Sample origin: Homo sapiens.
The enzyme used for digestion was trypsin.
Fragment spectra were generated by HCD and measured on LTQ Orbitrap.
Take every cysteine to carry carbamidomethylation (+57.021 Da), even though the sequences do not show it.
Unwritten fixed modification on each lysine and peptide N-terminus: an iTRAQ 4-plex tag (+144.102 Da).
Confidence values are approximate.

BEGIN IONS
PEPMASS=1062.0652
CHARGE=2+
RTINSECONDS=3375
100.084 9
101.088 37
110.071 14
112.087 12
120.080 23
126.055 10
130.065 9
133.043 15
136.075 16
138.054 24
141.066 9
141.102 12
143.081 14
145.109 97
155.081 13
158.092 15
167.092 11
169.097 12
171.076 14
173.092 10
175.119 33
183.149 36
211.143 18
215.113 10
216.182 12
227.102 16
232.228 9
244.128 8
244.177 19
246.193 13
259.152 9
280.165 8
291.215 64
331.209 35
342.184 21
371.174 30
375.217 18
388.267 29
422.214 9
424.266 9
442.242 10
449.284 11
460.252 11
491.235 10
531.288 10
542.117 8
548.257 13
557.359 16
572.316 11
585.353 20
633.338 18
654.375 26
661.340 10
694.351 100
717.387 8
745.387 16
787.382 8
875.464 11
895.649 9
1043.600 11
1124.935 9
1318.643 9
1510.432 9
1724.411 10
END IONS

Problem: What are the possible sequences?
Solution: VMPICLPSKDYAEVGR (confidence 0.99)

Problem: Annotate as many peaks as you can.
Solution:
112.087: imm R-NH3
133.043: imm C(cam)
136.075: imm Y
145.109: intact tag
158.092: y1-NH3
175.119: y1
215.113: y2-NH3
216.182: a1
244.177: b1
331.209: y3
342.184: int. MPI
371.174: int. PIC
375.217: b2
442.242: y4-H2O
460.252: y4
531.288: y5
557.359: a4
572.316: int. PSKD
585.353: b4
633.338: y10^2
694.351: y6
717.387: a5
745.387: b5